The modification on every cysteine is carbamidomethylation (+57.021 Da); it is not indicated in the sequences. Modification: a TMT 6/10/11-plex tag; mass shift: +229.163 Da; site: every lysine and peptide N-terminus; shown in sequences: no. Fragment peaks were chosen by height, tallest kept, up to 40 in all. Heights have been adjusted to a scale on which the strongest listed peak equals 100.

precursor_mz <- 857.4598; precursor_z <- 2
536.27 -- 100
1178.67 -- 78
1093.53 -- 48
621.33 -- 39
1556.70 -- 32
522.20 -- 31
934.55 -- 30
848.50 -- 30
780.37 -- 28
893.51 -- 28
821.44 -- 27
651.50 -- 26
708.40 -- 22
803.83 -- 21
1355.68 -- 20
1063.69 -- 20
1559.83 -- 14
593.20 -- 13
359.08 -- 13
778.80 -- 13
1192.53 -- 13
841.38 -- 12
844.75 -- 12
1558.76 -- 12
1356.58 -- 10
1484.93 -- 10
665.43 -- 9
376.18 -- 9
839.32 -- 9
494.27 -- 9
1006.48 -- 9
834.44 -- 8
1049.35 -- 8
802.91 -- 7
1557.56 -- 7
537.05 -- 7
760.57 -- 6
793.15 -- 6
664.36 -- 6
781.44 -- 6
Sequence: EYVSLLEDCK
Assignment confidence: 0.99
PTMs: only the fixed ones; Calculated monoisotopic mass: 1712.9061 Da; Intensity explained: 75%; Organism: Saccharomyces cerevisiae; Neutral mass: 1712.905 Da; Stretches of unproven order: none
Peak assignments:
536.27 -- 100 = y(2)
1178.67 -- 78 = b(8)
1093.53 -- 48 = y(7)
621.33 -- 39 = b(3)
1556.70 -- 32 = none
522.20 -- 31 = b(2)
934.55 -- 30 = b(6)
848.50 -- 30 = prec-H2O(2+)
780.37 -- 28 = y(4)
893.51 -- 28 = y(5)
821.44 -- 27 = b(5)
651.50 -- 26 = y(3)
708.40 -- 22 = b(4)
803.83 -- 21 = none
1355.68 -- 20 = y(9)
1063.69 -- 20 = b(7)
1559.83 -- 14 = none
593.20 -- 13 = a(3)
359.08 -- 13 = b(1)
778.80 -- 13 = none
1192.53 -- 13 = y(8)
841.38 -- 12 = none
844.75 -- 12 = none
1558.76 -- 12 = none
1356.58 -- 10 = y(9) 13C
1484.93 -- 10 = none
665.43 -- 9 = none
376.18 -- 9 = y(1)
839.32 -- 9 = none
494.27 -- 9 = a(2)
1006.48 -- 9 = y(6)
834.44 -- 8 = none
1049.35 -- 8 = none
802.91 -- 7 = none
1557.56 -- 7 = none
537.05 -- 7 = none
760.57 -- 6 = none
793.15 -- 6 = none
664.36 -- 6 = none
781.44 -- 6 = y(4) 13C

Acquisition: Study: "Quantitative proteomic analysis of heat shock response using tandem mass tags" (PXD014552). Organism(s): Saccharomyces cerevisiae. Sample details: run type: fraction series; method: TMT 2-plex, multinotch SPS-MS3, Orbitrap Fusion; fraction: super-fraction 1. The fragment scans are low resolution (about ±0.5 m/z).